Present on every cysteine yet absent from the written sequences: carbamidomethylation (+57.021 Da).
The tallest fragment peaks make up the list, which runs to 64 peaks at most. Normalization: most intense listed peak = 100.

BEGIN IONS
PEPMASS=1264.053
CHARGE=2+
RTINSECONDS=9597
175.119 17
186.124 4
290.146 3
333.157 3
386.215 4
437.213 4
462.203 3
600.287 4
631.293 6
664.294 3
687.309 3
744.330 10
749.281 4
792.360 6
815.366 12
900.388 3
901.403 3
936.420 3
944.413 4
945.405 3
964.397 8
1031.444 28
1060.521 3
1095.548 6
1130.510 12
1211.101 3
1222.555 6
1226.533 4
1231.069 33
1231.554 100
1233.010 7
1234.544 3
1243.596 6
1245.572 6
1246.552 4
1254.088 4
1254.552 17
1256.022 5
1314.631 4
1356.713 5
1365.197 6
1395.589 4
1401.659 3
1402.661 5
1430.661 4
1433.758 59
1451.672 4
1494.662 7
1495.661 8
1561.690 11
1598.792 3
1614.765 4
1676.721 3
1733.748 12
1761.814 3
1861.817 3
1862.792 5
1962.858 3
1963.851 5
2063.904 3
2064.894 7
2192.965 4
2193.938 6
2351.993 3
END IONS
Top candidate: YNSSEGGAFYSVDTIEASW[+15.9949]NTGR [0.35]; else something unlisted [0.65]
Ion assignments:
m/z 175.119: y1
m/z 631.293: y5-H2O
m/z 749.281: b8-NH3
m/z 936.420: y8
m/z 1451.672: y13
m/z 1614.765: y14
m/z 1761.814: y15

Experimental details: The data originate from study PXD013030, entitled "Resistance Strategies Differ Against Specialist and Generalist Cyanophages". Sample conditions: organism: Synechococcus; treatment: cyanophage infection. Digestion protease: trypsin. How were the spectra acquired? On Q Exactive, using HCD.